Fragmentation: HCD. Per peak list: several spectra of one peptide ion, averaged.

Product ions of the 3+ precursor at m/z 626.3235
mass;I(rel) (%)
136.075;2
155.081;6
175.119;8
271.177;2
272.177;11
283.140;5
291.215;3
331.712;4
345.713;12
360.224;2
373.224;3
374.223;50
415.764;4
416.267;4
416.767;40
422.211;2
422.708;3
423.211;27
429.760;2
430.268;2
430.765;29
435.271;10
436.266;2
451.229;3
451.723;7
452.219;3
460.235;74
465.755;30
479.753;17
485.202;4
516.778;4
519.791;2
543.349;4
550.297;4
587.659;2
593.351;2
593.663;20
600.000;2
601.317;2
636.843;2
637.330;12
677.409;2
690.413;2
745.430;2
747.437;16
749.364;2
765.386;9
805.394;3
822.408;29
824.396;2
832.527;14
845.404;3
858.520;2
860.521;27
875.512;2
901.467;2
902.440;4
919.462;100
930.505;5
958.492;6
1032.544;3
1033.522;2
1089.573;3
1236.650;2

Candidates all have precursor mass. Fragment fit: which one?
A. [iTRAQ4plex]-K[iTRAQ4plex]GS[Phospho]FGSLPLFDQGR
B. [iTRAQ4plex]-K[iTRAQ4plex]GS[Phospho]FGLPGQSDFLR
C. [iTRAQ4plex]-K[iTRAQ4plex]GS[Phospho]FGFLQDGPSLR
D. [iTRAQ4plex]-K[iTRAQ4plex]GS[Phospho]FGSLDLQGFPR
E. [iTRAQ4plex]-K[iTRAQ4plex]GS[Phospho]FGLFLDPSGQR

Choice B, [iTRAQ4plex]-K[iTRAQ4plex]GS[Phospho]FGLPGQSDFLR. b and y ion matches: 7 for A, 14 for B, 7 for C, 9 for D and 11 for E.

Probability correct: 0.99
Assigned peaks:
| m/z | ion |
|---|---|
| 919.462 | y8 |
| 460.235 | y8++ |
| 374.223 | b5-H3PO4++ |
| 822.408 | y7 |
| 430.765 | b6-H3PO4++ |
| 423.211 | b5++ |
| 860.521 | b6-H3PO4 |
| 593.663 | prec-H3PO4+++ |
| 479.753 | b6++ |
| 747.437 | b5-H3PO4 |
| 637.330 | y5 |
| 345.713 | b4-H3PO4++ |
| 272.177 | b3-H3PO4++ |
| 435.271 | y3 |
| 765.386 | y6 |
| 175.119 | y1 |
| 451.723 | y8-NH3++ |
| 155.081 | int. PG |
| 958.492 | b6 |
| 930.505 | a6 |
| 283.140 | int. PGQ |
| 485.202 | int. PGQSD |
| 543.349 | b3-H3PO4 |
| 516.778 | y9++ |
| 550.297 | y4 |
| 902.440 | y8-NH3 |
| 452.219 | y8-NH3++ isotope |
| 1032.544 | y9 |
| 451.229 | y8-H2O++ |
| 1089.573 | y10 |
| 690.413 | b4-H3PO4 |
| 271.177 | y2-NH3 |